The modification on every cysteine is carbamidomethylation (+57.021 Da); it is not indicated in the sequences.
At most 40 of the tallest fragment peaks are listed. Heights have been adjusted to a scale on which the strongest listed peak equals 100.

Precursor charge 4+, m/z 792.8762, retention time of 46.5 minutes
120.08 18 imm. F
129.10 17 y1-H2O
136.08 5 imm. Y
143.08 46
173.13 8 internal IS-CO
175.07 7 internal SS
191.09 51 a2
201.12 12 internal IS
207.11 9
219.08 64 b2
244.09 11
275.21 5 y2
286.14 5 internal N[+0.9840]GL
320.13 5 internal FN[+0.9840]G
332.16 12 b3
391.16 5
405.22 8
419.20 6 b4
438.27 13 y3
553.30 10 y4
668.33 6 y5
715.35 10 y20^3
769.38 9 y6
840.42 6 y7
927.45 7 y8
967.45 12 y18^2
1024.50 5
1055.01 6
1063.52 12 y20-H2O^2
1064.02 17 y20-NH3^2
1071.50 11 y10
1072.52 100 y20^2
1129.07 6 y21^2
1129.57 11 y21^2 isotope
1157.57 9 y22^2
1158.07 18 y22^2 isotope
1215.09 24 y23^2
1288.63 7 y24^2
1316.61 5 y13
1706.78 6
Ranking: {"SMISSSFN[+0.9840]GLPLSRPNYGSTGSSATDDYKK": "high"}
Modified residues: deamidation on N8
Formula: C135H210N36O50S
Calculated monoisotopic mass: 3167.4717 Da
Matched intensity: 84%

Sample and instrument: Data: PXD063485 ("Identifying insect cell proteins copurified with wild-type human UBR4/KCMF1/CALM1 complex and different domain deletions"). Origin (species): Trichoplusia ni. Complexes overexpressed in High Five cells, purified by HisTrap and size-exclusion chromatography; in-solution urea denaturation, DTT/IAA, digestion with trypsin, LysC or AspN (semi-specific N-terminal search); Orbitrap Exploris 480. Sample details: strain: High Five cells; material: purified recombinant human UBR4/KCMF1/CALM1 complex with copurified insect proteins; extract: HisTrap affinity and size-exclusion purification. Proteins were digested with trypsin. MS instrument: Orbitrap Exploris 480 | fragmentation: HCD.